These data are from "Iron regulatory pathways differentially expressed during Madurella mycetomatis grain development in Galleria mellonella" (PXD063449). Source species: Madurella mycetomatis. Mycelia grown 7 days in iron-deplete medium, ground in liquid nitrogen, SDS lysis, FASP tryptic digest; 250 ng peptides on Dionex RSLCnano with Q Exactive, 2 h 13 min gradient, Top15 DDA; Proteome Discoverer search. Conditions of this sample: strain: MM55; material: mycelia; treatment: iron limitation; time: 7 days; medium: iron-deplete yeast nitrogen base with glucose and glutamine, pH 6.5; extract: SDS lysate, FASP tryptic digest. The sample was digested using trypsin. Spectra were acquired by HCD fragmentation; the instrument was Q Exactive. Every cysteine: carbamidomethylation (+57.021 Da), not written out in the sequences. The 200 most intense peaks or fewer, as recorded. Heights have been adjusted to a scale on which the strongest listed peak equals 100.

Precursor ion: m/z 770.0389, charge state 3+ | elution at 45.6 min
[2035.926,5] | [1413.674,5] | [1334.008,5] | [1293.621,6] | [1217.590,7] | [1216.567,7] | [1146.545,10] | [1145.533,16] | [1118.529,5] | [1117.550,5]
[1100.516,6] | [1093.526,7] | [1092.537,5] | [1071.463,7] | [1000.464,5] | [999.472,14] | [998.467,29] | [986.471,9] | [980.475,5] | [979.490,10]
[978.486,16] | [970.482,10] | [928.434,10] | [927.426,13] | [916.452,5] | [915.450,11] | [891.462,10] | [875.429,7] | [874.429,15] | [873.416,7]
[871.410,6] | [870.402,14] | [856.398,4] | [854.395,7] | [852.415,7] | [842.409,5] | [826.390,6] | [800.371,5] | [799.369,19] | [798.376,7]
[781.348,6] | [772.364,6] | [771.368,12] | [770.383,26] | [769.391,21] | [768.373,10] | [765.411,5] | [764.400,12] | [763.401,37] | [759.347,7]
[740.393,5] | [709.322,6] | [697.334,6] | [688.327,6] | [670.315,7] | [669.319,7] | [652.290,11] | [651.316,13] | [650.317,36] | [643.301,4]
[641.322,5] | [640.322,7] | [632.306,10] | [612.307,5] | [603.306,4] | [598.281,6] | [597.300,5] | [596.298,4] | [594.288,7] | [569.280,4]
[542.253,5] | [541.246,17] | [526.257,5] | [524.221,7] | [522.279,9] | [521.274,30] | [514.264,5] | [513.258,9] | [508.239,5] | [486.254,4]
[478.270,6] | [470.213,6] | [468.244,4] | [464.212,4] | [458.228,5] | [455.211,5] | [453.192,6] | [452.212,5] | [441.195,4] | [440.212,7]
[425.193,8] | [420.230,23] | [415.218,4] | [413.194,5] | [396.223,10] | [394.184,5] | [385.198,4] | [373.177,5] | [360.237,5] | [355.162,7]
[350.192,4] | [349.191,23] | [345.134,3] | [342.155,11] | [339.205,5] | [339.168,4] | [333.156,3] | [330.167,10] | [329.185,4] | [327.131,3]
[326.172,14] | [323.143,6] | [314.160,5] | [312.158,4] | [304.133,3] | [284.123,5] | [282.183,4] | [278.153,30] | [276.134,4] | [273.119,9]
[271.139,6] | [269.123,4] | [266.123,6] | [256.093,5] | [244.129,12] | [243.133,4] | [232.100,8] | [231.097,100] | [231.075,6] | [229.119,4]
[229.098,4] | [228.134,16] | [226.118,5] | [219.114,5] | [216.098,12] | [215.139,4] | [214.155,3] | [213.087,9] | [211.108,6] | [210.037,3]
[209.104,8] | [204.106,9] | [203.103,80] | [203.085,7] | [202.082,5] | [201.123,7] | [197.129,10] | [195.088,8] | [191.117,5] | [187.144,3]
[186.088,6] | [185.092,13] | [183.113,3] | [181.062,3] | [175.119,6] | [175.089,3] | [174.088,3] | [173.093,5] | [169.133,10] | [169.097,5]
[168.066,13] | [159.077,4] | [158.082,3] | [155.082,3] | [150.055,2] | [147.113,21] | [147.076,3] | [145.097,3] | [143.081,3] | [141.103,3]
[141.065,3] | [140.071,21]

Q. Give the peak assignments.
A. y1 +K 147.113, y2 +M 278.153, y3 +A 349.191, y4 +A 420.230, y5 +T 521.274, y6 +E 650.317, y7 +L 763.401, y8 +Q 891.462, y9 +S 978.486, y10 +N 1092.537, y17++ 852.415, b2 +TE 231.097, b3 +V 330.167, b4 +Q 458.228, b7 +FGH 799.369, b8 +A 870.402, b9 +G 927.426, b9++ 464.212, b10 +A 998.467, b11 +F 1145.533, b12 +A 1216.567, b14++ +NS 709.322, b19++ 980.475, y6-H2O 632.306, y8-NH3 874.429, y12-NH3 1293.621, b2-H2O 213.087, b3-H2O 312.158, b4-H2O 440.212, b4-NH3 441.195, b7-H2O 781.348, b9-H2O++ 455.211, a2 203.103, a8 842.409, int(AA) 143.081, int(TA-CO) 145.097, int(TA-H2O) 155.082, int(TA) 173.093, int(NS-CO) 174.088, int(AM-CO) 175.089, int(AN) 186.088, int(AF-CO) 191.117, int(GH) 195.088, int(EV-CO) 201.123, int(NS) 202.082, int(AM) 203.085, int(HA) 209.104, int(EV-H2O) 211.108, int(LE-CO) 215.139, int(SQ) 216.098, int(AF) 219.114, int(TAA-H2O) 226.118, int(VQ) 228.134, int(EV) 229.119, int(LE) 243.133, int(TAA) 244.129, int(GHA) 266.123, int(ANS) 273.119, int(QF) 276.134, int(GHAG) 323.143, int(QFG) 333.156, int(FGH) 342.155, int(FGHA) 413.194, int(LETA) 415.218, int(QFGH) 470.213, a2 isotope 204.106, b2 isotope 232.100, y3 isotope 350.192, y5 isotope 522.279, y6 isotope 651.316, y7 isotope 764.400, b7 isotope 800.371, b8 isotope 871.410, y8-NH3 isotope 875.429, b9 isotope 928.434, y9 isotope 979.490, b10 isotope 999.472, b11 isotope 1146.545

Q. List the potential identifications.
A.
1. TEVQFGHAGAFANSQLETAAMK (99%)

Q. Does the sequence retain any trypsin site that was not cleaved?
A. No missed sites.

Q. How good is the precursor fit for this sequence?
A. The mass error is -0.2 ppm, as the calculated m/z is 770.0391.